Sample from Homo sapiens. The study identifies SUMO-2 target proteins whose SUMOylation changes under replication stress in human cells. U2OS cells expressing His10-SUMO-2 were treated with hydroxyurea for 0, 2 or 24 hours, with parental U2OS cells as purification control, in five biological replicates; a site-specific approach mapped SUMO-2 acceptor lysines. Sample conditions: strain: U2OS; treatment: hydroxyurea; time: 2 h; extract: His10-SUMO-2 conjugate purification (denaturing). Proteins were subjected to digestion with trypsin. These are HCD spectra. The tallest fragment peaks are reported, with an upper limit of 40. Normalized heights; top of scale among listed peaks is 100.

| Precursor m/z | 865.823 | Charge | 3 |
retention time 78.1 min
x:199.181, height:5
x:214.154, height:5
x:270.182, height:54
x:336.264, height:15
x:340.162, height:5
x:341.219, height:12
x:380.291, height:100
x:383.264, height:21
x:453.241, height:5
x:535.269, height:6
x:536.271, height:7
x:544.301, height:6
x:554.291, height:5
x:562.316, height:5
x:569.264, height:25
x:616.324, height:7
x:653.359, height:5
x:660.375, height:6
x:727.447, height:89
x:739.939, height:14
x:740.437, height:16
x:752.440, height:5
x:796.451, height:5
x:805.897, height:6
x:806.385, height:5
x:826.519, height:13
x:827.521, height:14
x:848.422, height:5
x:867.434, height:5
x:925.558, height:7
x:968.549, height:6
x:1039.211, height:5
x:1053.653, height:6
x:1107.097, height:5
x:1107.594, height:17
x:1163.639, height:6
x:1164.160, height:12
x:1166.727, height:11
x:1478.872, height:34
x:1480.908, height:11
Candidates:
1) (carb)-IIINYSLEQPSQLQVVPQNLKK: highly likely, 90%
Modified residues: carbamylation on the N-terminus
Elemental formula: C117H195N31O35
Calculated mass: 2594.4432 Da
Cleavages seen: 8 of 21
Protein: Zinc finger E-box-binding homeobox 1 (ZEB1, P37275)
Protein positions: 473-494
Measured neutral mass: 2594.447 Da
Order taken from the database: I1-I2, N4-Y5, S6-Q9, P10-Q12, Q14-V15, P17-K22
Ions assigned:
270.182	b_2
340.162	int(PQN)
341.219	int(IIN)
383.264	b_3
554.291	int(PSQLQ)
653.359	int(PSQLQV)
660.375	b_5
727.447	y_6
739.939	y_13++
740.437	y_13++ M+1
826.519	y_7
968.549	y_17++
1053.653	y_9
1107.097	y_19++
1163.639	y_20++
1166.727	y_10
1478.872	y_13